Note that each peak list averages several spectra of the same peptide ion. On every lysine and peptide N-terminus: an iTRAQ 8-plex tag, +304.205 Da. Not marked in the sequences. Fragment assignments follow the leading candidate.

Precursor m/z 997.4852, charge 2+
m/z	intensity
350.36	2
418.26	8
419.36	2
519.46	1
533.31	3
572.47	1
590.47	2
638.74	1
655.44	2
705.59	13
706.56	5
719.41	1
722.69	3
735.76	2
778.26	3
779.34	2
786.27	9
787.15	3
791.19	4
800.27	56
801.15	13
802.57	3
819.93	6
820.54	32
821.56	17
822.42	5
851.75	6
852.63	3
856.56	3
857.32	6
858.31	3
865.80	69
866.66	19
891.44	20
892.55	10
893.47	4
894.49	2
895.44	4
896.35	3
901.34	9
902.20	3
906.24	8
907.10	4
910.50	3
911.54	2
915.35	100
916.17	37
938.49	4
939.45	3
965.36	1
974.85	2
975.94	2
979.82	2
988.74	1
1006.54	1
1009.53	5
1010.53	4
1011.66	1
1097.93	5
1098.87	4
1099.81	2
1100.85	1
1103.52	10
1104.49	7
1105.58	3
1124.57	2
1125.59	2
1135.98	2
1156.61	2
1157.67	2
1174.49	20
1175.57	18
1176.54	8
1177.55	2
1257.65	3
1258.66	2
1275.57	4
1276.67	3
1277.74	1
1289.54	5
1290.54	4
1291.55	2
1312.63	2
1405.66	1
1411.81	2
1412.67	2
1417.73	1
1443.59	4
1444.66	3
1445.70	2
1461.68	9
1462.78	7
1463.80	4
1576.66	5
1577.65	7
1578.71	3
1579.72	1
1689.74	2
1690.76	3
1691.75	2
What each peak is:
418.26  b1
419.36  b1 isotope
533.31  y4
590.47  b3
800.27  b12++
820.54  b5 or y6
865.80  b13++
891.44  b6
892.55  b6 isotope
915.35  b14++
1103.52  y9
1104.49  y9 isotope
1174.49  y10
1175.57  y10 isotope
1257.65  b10-H2O
1258.66  b10-H2O isotope
1275.57  b10
1276.67  b10 isotope
1289.54  y11
1290.54  y11 isotope
1443.59  b11-H2O
1444.66  b11-H2O isotope
1461.68  b11
1462.78  b11 isotope
1576.66  y14
1577.65  y14 isotope
Candidate sequences:
1) ITADDAPGETWHMVF, probability 0.99
Modifications: only the fixed ones; Calculated mass: 1992.9558 Da; Intensity explained: 58%; Protein: Ferredoxin--NADP reductase, leaf isozyme 2, chloroplastic (LFNR2, Q8W493)

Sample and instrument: Taxonomy: Arabidopsis thaliana. How were the ions fragmented? By CID. Fragments were measured at unit resolution, so match them within 0.5 m/z.